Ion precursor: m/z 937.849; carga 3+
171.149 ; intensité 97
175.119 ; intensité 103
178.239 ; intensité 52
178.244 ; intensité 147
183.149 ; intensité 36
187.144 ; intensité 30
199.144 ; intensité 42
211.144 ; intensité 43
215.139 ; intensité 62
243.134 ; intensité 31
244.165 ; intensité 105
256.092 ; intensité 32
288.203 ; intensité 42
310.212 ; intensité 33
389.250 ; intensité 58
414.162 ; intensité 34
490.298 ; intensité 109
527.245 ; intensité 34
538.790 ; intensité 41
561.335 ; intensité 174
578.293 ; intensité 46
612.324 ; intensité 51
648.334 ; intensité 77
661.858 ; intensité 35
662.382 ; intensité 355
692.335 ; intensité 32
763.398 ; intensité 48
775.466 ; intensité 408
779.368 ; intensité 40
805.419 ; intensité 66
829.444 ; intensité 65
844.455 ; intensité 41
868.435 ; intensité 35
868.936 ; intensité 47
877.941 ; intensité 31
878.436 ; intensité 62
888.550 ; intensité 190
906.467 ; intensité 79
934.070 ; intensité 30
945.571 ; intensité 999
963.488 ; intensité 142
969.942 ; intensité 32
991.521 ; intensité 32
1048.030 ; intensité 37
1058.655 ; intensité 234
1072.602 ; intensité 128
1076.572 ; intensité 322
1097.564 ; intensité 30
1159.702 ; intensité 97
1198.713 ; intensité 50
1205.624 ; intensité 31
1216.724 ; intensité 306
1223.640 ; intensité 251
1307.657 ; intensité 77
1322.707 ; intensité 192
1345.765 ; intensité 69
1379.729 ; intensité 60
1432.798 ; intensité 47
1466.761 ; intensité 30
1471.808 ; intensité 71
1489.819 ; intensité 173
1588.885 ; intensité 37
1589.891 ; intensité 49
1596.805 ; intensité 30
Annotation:
175.119,y1 +R
288.203,y2 +L
389.250,y3 +T
490.298,y4 +T
561.335,y5 +A
662.382,y6 +T
775.466,y7 +I
888.550,y8 +L
945.571,y9 +G
1058.655,y10 +L
1159.702,y11 +T
1216.724,y12 +G
1345.765,y13 +E
1432.798,y14 +S
1489.819,y15 +G
1588.885,y16 +V
578.293,b6
692.335,b7 +N
805.419,b8 +L
906.467,b9 +T
963.488,b10 +G
1076.572,b11 +L
538.790,b11^2
1223.640,b12 +F
612.324,b12^2
1322.707,b13 +V
661.858,b13^2
1379.729,b14 +G
1466.761,b15 +S
1198.713,y12-H2O
1471.808,y15-H2O
1205.624,b12-H2O
868.435,b18-H2O^2
187.144,int(LT-CO)
215.139,int(LT)
868.936,b18-H2O^2 M+1
1589.891,y16 M+1
Interpretation: KSAAGYNLTGLFVGSEGTLGLITATTLR
Assignment confidence: 99%
Next best: none close
Modifications: none; Elemental formula: C125H207N33O40; Explained intensity: 78%; Backbone bonds with an ion: 22 of 27; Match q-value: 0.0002; Taxon: Homo sapiens; Order taken from the database: K1-Y6

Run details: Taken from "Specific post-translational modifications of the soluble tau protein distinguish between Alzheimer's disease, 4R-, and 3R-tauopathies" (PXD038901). Source species: Homo sapiens. The study asks whether post-translational modifications of soluble and aggregated tau distinguish Alzheimer's disease, 4R-tauopathies and 3R-tauopathies. Post mortem cortex from Alzheimer's disease, corticobasal degeneration, Pick's disease, frontotemporal lobar degeneration and non-demented control donors was split into sarkosyl-soluble and sarkosyl-insoluble fractions. These were analysed by untargeted and targeted LC-MS/MS. Sample conditions: material: post mortem brain cortex. Enzyme used for proteolysis: trypsin. Instrument: Orbitrap Fusion Lumos; fragmentation: HCD.